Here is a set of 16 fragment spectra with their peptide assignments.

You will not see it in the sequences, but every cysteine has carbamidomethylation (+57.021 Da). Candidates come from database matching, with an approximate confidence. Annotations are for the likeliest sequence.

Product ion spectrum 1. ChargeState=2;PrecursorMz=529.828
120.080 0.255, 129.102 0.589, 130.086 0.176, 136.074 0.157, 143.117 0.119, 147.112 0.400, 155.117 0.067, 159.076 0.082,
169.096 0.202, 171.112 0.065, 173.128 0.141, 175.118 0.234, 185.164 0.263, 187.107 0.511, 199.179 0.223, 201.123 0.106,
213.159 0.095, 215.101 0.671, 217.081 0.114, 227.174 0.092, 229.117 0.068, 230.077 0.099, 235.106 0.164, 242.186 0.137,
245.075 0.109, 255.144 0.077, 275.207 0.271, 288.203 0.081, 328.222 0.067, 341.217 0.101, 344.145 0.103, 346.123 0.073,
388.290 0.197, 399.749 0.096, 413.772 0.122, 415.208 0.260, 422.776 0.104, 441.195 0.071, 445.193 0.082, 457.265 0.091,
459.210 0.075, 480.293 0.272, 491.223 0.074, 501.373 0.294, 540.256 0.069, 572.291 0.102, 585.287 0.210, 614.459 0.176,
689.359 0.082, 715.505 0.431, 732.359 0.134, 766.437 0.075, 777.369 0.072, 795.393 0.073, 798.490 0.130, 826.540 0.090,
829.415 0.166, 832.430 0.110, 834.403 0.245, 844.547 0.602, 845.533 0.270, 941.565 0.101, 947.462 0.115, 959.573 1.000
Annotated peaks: {"147.112": "y1 +K", "275.207": "y2 +K", "388.290": "y3 +L", "501.373": "y4 +L", "614.459": "y5 +I", "715.505": "y6 +T", "844.547": "y7 +E", "422.776": "y7++", "959.573": "y8 +D", "480.293": "y8++", "215.101": "b2 +VD", "344.145": "b3 +E", "445.193": "b4 +T", "129.102": "y1-H2O", "130.086": "y1-NH3", "826.540": "y7-H2O", "413.772": "y7-H2O++", "941.565": "y8-H2O", "766.437": "b7-H2O", "187.107": "a2", "199.179": "int. IL-CO", "217.081": "int. DE-CO", "227.174": "int. IL", "242.186": "int. LK", "245.075": "int. DE", "328.222": "int. TIL", "346.123": "int. DET", "457.265": "int. ETIL", "459.210": "int. DETI"}
Rank 1: VDETILLKK
Confidence in the match: 0.99
Not ruled out: none in contention
Intensity explained: 61%; Backbone bonds with an ion: 8 of 8; Protein: COP9/Signalosome and eIF3 complex-shared subunit 1 (cif-1, Q94261); Location: 279-287

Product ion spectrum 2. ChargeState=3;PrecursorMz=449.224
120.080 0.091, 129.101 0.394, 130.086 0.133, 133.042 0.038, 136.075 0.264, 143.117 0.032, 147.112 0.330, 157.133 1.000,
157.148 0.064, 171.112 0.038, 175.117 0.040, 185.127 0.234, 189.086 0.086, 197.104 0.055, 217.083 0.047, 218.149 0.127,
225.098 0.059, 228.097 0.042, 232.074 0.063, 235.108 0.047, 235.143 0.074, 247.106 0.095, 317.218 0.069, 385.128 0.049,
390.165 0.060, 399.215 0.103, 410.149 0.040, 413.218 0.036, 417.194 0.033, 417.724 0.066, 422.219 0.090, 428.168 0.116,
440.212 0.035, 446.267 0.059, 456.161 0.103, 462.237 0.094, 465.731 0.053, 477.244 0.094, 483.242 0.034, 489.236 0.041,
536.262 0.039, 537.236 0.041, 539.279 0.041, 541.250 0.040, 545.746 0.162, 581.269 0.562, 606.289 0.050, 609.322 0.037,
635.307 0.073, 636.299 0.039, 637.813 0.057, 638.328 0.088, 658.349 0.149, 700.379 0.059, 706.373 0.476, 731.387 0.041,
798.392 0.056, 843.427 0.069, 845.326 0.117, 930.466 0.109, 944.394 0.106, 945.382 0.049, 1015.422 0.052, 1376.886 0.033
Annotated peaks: {"147.112": "y1 +K", "218.149": "y2 +A", "317.218": "y3 +V", "446.267": "y4 +E", "609.322": "y5 +Y", "706.373": "y6 +P", "843.427": "y7 +H", "422.219": "y7++", "930.466": "y8 +S", "465.731": "y8++", "545.746": "y9++ +C", "581.269": "y10++ +A", "637.813": "y11++ +L", "185.127": "b2 +AL", "129.101": "y1-H2O", "130.086": "y1-NH3", "413.218": "y7-H2O++", "537.236": "y9-NH3++", "157.133": "a2", "143.117": "int. VA-CO", "171.112": "int. VA", "197.104": "int. SH-CO", "225.098": "int. SH", "232.074": "int. AC", "385.128": "int. CSH", "390.165": "int. PYE", "456.161": "int. ACSH", "133.042": "imm C(cam)", "136.075": "imm Y"}
Rank 1: ALACSHPYEVAK
Confidence in the match: 0.99
Not ruled out: none in contention
Intensity explained: 68%; Backbone bonds with an ion: 11 of 11; Protein: PIN domain-containing protein (smg-6, Q9BL68); Location: 732-743

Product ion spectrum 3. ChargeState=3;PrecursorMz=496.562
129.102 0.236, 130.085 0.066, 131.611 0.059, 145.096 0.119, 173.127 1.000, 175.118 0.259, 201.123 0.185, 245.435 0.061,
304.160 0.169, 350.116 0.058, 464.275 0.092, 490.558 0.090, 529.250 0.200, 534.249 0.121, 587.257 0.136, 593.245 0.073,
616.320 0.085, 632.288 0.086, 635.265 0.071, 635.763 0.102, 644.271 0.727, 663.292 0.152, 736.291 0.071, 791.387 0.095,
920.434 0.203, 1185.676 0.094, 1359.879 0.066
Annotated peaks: {"175.118": "y1 +R", "304.160": "y2 +E", "534.249": "y4 +TE", "663.292": "y5 +E", "791.387": "y6 +K", "920.434": "y7 +E", "529.250": "y8++ +H", "644.271": "y10++ +DD", "201.123": "b2 +SL", "635.265": "y10-H2O++", "635.763": "y10-NH3++", "173.127": "a2", "490.558": "precursor-H2O+++"}
Rank 1: SLDDHEKETEER
Confidence in the match: 0.90
Not ruled out: none in contention
Intensity explained: 72%; Backbone bonds with an ion: 8 of 11; Protein: Cytidine deaminase (cdd-1, Q22922); Location: 137-148

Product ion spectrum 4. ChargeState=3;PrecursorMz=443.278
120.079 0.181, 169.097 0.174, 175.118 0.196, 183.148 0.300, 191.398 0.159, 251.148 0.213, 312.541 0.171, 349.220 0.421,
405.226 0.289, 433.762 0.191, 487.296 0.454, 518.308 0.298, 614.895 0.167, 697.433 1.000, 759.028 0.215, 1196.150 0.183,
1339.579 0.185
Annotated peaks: {"175.118": "y1 +R", "487.296": "y4 +AIQ", "697.433": "y6 +PI", "349.220": "y6++", "518.308": "b5", "183.148": "a2", "169.097": "int. PA", "251.148": "int. HL", "405.226": "int. PAVH"}
Rank 1: LPAVHLPIAIQR
Confidence in the match: 0.90
Not ruled out: none in contention
Intensity explained: 70%; Backbone bonds with an ion: 4 of 11; Protein: PHD-type domain-containing protein (athp-1, Q18605); Location: 1005-1016

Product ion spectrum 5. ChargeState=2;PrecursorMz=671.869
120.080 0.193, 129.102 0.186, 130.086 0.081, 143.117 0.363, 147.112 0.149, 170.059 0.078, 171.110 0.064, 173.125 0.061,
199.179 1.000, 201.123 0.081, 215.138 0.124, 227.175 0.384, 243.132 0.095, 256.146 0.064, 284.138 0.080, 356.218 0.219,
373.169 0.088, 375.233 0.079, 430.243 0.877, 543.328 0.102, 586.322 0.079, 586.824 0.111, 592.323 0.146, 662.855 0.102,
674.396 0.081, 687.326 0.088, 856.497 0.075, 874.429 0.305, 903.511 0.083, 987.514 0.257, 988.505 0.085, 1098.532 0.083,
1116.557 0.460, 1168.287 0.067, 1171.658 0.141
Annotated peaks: {"147.112": "y1 +K", "430.243": "y3 +PW", "543.328": "y4 +I", "874.429": "y7 +SDE", "987.514": "y8 +I", "1116.557": "y9 +E", "227.175": "b2 +II", "356.218": "b3 +E", "129.102": "y1-H2O", "130.086": "y1-NH3", "1098.532": "y9-H2O", "199.179": "a2", "662.855": "precursor-H2O++", "201.123": "int. IS", "215.138": "int. IE-CO", "243.132": "int. IE", "256.146": "int. PW-CO", "284.138": "int. PW"}
Rank 1: IIEISDEIPWK
Confidence in the match: 0.99
Not ruled out: none in contention
Intensity explained: 71%; Backbone bonds with an ion: 6 of 10; Protein: Uncharacterized kinase-like protein D1044.1 (D1044.1, P41949); Location: 167-177

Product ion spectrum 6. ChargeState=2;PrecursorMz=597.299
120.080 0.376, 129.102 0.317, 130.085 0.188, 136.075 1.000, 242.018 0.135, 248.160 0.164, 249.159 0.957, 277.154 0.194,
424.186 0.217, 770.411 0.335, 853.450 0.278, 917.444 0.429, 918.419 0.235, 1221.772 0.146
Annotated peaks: {"248.160": "y2 +TK", "770.411": "y6", "917.444": "y7 +M(+15.99)", "277.154": "b2 +YI", "424.186": "b3 +M(+15.99)", "129.102": "y1-H2O", "130.085": "y1-NH3", "249.159": "a2", "120.080": "imm F", "136.075": "imm Y"}
Rank 1: YIM(+15.99)FFEVTK
Confidence in the match: 0.90
Not ruled out: none in contention
Intensity explained: 84%; Backbone bonds with an ion: 3 of 8; Protein: SH3 domain-containing protein (pix-1, Q21430); Location: 323-331

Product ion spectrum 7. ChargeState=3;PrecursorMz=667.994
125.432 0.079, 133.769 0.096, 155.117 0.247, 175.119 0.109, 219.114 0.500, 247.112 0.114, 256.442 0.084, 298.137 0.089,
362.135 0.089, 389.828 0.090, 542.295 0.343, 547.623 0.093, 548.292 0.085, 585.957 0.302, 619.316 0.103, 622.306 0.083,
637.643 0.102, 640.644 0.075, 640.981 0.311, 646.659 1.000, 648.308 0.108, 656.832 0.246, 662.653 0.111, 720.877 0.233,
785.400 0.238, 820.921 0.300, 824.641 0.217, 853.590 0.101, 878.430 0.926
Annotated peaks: {"175.119": "y1 +R", "542.295": "y9++", "656.832": "y11++ +ND", "720.877": "y12++ +K", "785.400": "y13++ +E", "820.921": "y14++ +A", "878.430": "y15++ +D", "585.957": "y15+++", "247.112": "b2 +M(+15.99)V", "362.135": "b3 +D", "648.308": "y11-NH3++", "298.137": "b3-CH4SO", "219.114": "a2", "646.659": "precursor-CH4SO+++"}
Rank 1: M(+15.99)VDAEKNDANIREEPVR
Confidence in the match: 0.90
Not ruled out: none in contention
Intensity explained: 71%; Backbone bonds with an ion: 7 of 16; Protein: Condensin complex subunit 1 (dpy-28, Q9U2M1); Location: 1055-1071

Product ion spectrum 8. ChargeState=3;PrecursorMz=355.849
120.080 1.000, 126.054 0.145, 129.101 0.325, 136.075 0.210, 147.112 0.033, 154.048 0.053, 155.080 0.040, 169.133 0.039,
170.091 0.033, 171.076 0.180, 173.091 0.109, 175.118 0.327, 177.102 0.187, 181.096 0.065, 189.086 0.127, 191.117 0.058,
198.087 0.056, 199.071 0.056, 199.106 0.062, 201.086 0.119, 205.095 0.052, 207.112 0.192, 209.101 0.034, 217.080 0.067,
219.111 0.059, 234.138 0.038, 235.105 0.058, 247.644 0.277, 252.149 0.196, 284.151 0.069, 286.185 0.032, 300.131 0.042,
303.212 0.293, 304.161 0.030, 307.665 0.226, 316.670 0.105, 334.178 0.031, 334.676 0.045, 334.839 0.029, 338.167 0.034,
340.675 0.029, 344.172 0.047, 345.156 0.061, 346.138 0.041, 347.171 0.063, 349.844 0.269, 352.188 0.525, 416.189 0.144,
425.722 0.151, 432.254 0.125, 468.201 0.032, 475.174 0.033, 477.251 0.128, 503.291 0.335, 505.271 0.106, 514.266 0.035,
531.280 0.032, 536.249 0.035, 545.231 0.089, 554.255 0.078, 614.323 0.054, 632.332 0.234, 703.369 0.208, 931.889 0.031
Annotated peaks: {"175.118": "y1 +R", "303.212": "y2 +K", "432.254": "y3 +E", "503.291": "y4 +A", "252.149": "y4++", "632.332": "y5 +E", "316.670": "y5++", "703.369": "y6 +A", "352.188": "y6++", "425.722": "y7++ +F", "284.151": "y7+++", "286.185": "y2-NH3", "614.323": "y5-H2O", "307.665": "y5-H2O++", "198.087": "b2-H2O", "199.071": "b2-NH3", "345.156": "b3-H2O", "346.138": "b3-NH3", "416.189": "b4-H2O", "545.231": "b5-H2O", "349.844": "precursor-H2O+++", "173.091": "int. AE-CO", "191.117": "int. FA-CO", "201.086": "int. AE", "207.112": "int. SF-CO", "219.111": "int. FA", "235.105": "int. SF", "120.080": "imm F"}
Rank 1: QSFAEAEKR
Confidence in the match: 0.99
Not ruled out: none in contention
Intensity explained: 65%; Backbone bonds with an ion: 7 of 8; Protein: C-type lectin domain-containing protein (clec-266, H2KZ07); Location: 113-121

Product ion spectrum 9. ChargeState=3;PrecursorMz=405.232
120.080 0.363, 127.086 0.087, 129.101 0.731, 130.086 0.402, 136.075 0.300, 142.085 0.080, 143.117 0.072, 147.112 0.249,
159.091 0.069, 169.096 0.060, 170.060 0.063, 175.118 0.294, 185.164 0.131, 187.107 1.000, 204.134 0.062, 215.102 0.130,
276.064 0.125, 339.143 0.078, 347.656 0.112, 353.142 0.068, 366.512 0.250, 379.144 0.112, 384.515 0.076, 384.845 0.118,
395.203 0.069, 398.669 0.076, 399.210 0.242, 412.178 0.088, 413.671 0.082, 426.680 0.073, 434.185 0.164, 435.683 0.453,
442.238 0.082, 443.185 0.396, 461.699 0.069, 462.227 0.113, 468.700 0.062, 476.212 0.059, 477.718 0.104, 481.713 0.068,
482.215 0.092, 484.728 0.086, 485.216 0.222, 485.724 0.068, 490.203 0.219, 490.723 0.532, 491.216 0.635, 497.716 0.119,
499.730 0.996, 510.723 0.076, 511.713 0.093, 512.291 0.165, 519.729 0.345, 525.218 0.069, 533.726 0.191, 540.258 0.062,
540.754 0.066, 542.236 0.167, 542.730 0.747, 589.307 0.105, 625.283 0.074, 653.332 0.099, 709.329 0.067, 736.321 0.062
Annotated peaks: {"175.118": "y1 +R", "399.210": "y3 +SH", "512.291": "y4 +I", "442.238": "b4", "589.307": "b5 +F", "120.080": "imm F"}
Rank 1: KNQAFLISHR
Confidence in the match: 0.90
Not ruled out: none in contention
Intensity explained: 10%; Backbone bonds with an ion: 5 of 9; Protein: Wings apart-like protein homolog 1 (wapl-1, H2L0H5); Location: 450-459

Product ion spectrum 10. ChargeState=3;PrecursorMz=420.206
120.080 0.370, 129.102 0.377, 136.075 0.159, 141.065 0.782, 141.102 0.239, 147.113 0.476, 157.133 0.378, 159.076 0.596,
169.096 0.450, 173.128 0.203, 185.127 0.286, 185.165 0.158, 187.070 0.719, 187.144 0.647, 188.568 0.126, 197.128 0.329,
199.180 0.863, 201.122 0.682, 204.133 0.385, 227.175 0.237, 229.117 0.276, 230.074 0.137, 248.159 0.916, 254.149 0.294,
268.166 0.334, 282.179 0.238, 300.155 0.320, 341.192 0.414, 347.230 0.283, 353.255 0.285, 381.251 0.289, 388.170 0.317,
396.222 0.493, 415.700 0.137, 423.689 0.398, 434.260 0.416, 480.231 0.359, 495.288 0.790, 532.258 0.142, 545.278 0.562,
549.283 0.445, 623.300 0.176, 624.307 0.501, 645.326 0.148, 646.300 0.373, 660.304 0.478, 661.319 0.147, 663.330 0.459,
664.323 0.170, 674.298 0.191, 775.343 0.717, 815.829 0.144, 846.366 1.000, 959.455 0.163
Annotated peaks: {"147.113": "y1 +K", "204.133": "y2 +G", "341.192": "y3 +H", "545.278": "y5 +GF", "660.304": "y6 +D", "775.343": "y7 +D", "388.170": "y7++", "846.366": "y8 +A", "423.689": "y8++", "959.455": "y9 +L", "480.231": "y9++", "187.070": "b2 +AD", "300.155": "b3 +L", "129.102": "y1-H2O", "159.076": "a2", "120.080": "imm F"}
Rank 1: ADLLADDGFHGK
Confidence in the match: 0.99
Not ruled out: none in contention
Intensity explained: 36%; Backbone bonds with an ion: 9 of 11; Protein: COP9 signalosome complex subunit 6 (csn-6, Q95PZ0); Location: 301-312

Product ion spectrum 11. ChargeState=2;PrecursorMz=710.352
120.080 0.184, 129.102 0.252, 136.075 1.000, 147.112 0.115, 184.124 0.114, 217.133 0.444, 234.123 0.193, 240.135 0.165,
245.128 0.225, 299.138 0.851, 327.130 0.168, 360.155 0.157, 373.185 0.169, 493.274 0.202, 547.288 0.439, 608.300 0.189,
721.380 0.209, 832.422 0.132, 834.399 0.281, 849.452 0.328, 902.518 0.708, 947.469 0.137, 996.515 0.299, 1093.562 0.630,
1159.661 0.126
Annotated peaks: {"147.112": "y1 +K", "493.274": "y4 +AFQ", "608.300": "y5 +D", "721.380": "y6 +L", "849.452": "y7 +Q", "996.515": "y8 +F", "1093.562": "y9 +P", "547.288": "y9++", "327.130": "b2 +YY", "129.102": "y1-H2O", "832.422": "y7-NH3", "299.138": "a2", "217.133": "int. PF-CO", "245.128": "int. PF", "373.185": "int. PFQ", "120.080": "imm F", "136.075": "imm Y"}
Rank 1: YYPFQLDAFQK
Confidence in the match: 0.99
Not ruled out: none in contention
Intensity explained: 76%; Backbone bonds with an ion: 7 of 10; Protein: mRNA transport homolog 4 (mtr-4, Q23223); Location: 121-131

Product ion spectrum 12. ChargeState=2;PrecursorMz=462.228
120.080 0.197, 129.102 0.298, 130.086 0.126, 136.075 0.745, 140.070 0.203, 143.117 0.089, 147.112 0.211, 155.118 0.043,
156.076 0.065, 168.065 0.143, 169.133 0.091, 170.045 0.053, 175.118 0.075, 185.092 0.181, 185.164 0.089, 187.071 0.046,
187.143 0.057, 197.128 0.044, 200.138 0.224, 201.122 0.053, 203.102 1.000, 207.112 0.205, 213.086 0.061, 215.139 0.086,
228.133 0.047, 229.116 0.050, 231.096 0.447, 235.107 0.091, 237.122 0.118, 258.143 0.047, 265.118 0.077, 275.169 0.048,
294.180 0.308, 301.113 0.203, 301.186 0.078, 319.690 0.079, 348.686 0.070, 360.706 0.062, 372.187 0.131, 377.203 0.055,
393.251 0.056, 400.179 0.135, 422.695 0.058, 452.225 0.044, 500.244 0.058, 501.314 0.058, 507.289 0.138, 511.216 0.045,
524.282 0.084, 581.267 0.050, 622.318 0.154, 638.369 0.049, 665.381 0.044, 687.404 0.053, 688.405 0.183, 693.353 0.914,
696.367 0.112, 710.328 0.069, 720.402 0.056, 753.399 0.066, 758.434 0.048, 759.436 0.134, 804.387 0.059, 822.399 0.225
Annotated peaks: {"147.112": "y1 +K", "294.180": "y2 +F", "393.251": "y3 +V", "507.289": "y4 +N", "622.318": "y5 +D", "693.353": "y6 +A", "822.399": "y7 +E", "231.096": "b2 +TE", "129.102": "y1-H2O", "130.086": "y1-NH3", "804.387": "y7-H2O", "213.086": "b2-H2O", "203.102": "a2", "187.071": "int. AD", "301.113": "int. ADN", "400.179": "int. ADNV", "120.080": "imm F"}
Rank 1: TEADNVFK
Confidence in the match: 0.99
Not ruled out: none in contention
Intensity explained: 50%; Backbone bonds with an ion: 7 of 7; Protein: Profilin-1 (pfn-1, Q9XW16); Location: 35-42

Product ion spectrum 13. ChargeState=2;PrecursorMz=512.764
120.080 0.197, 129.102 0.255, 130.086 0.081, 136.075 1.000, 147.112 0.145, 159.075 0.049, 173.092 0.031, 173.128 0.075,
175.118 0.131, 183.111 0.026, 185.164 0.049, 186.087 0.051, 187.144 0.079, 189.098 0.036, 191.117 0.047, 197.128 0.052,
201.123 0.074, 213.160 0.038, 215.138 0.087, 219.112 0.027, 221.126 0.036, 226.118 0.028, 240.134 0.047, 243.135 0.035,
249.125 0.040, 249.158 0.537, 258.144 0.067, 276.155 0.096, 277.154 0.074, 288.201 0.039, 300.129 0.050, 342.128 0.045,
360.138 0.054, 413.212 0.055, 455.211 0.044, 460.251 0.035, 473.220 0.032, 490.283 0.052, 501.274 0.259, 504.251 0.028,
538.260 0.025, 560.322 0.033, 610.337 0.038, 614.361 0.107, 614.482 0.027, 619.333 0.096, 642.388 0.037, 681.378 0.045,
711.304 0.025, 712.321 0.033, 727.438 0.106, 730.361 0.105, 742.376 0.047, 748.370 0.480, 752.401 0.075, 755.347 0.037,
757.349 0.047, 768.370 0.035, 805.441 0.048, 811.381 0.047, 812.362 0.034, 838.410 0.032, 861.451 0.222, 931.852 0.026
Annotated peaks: {"147.112": "y1 +K", "276.155": "y2 +E", "490.283": "y4 +TI", "619.333": "y5 +E", "748.370": "y6 +E", "861.451": "y7 +L", "277.154": "b2 +YL", "129.102": "y1-H2O", "130.086": "y1-NH3", "258.144": "y2-H2O", "730.361": "y6-H2O", "249.158": "a2", "504.251": "precursor-NH3++", "187.144": "int. TI-CO", "197.128": "int. TI-H2O", "215.138": "int. TI", "243.135": "int. LE", "342.128": "int. EET-H2O", "360.138": "int. EET", "473.220": "int. LEET", "136.075": "imm Y"}
Rank 1: YLEETIEK
Confidence in the match: 0.99
Not ruled out: none in contention
Intensity explained: 60%; Backbone bonds with an ion: 6 of 7; Protein: E3 ubiquitin-protein ligase (ekl-5, O62418); Location: 360-367

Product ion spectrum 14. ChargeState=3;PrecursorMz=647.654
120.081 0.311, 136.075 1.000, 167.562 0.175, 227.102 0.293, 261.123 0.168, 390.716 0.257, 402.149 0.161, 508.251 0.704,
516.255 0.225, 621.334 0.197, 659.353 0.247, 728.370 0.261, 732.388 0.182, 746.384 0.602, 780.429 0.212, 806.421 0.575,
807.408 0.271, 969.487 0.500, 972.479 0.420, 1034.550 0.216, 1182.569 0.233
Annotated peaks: {"508.251": "y4", "621.334": "y5 +L", "806.421": "y7 +GQ", "969.487": "y8 +Y", "659.353": "b5", "746.384": "b6 +S", "972.479": "b8 +PE", "728.370": "b6-H2O", "227.102": "int. PE", "261.123": "int. YP", "120.081": "imm F", "136.075": "imm Y"}
Rank 1: RLYPESPEYGQLGFER
Confidence in the match: 0.90
Not ruled out: none in contention
Intensity explained: 73%; Backbone bonds with an ion: 6 of 15; Protein: Luc7-like protein 3 (luc-7l3, Q8ITY5); Location: 70-85

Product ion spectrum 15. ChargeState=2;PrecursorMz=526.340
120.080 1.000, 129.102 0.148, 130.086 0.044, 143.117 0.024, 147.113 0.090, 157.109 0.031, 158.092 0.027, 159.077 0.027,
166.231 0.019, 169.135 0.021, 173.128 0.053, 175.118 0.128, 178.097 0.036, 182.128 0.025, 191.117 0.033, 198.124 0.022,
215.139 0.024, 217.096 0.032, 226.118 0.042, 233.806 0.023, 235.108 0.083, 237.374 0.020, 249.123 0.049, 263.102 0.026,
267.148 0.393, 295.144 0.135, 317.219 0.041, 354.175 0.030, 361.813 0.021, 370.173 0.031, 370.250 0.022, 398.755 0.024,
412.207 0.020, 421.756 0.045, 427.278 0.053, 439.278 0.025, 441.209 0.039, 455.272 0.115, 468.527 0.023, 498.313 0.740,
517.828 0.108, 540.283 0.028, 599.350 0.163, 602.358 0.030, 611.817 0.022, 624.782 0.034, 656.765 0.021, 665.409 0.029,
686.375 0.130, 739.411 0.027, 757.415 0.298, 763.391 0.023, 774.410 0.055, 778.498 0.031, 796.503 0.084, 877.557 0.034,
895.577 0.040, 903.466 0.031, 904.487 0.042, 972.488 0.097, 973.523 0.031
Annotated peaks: {"175.118": "y1 +R", "796.503": "y8", "398.755": "y8++", "895.577": "y9 +V", "665.409": "b7", "778.498": "b8 +L", "877.557": "b9 +V", "439.278": "b9++", "157.109": "y1-H2O", "158.092": "y1-NH3", "370.250": "y3-NH3", "517.828": "precursor-NH3++"}
Rank 1: RVPLGAALVR
Confidence in the match: 0.90
Not ruled out: none in contention
Intensity explained: 11%; Backbone bonds with an ion: 5 of 9

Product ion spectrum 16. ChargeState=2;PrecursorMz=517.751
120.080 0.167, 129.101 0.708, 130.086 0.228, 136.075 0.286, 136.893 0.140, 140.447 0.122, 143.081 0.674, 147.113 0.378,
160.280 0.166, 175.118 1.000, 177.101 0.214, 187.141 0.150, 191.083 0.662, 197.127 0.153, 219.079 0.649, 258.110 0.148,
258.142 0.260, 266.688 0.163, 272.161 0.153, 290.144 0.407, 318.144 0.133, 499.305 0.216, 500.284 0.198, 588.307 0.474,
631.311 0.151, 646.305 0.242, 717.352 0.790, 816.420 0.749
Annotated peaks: {"175.118": "y1 +R", "588.307": "y5", "717.352": "y6 +E", "816.420": "y7 +V", "219.079": "b2 +SM", "318.144": "b3 +V", "191.083": "a2"}
Rank 1: SMVEENAVR
Confidence in the match: 0.95
Not ruled out: none in contention
Intensity explained: 46%; Backbone bonds with an ion: 4 of 8; Protein: EGF-like domain-containing protein (C09F9.2, O62055); Location: 1423-1431

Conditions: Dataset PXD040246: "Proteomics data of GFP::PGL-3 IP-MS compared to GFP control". The sample is from Caenorhabditis elegans. Experimental condition: material: embryos; treatment: heat stress (26 °C); extract: GFP-Trap immunoprecipitation. Enzymatic digestion was performed using trypsin. The measurements used Orbitrap Exploris 480 as the mass spectrometer and HCD for fragmentation.